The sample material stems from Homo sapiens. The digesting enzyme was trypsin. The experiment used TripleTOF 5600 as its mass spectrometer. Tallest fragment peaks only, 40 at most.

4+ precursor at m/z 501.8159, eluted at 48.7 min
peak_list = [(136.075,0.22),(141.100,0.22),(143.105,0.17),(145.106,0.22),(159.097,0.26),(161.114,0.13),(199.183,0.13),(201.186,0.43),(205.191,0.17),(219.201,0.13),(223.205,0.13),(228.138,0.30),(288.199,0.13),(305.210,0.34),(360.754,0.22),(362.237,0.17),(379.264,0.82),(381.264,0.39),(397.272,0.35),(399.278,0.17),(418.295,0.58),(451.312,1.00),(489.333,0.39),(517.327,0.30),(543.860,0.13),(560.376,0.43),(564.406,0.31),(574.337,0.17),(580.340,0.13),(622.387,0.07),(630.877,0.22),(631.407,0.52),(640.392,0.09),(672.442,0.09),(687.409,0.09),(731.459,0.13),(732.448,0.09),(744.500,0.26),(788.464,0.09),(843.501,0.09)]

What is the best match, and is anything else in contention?
(+304.21)-IAAAILNTPDLRK(+304.21) (secure, 99%)

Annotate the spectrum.
mz,ion
305.210,whole tag
360.754,y3++
418.295,b1
451.312,y1
489.333,b2
517.327,y6++
560.376,b3
574.337,y7++
630.877,y8++
631.407,b4
744.500,b5

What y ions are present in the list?
y1, y3, y6, y7 and y8.

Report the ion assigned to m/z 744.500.
The ion b5 gives the peak at m/z 744.500; it corresponds to the first 5 residues (IAAAI), charge 1+.

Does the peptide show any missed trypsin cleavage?
The peptide has 1, after R12.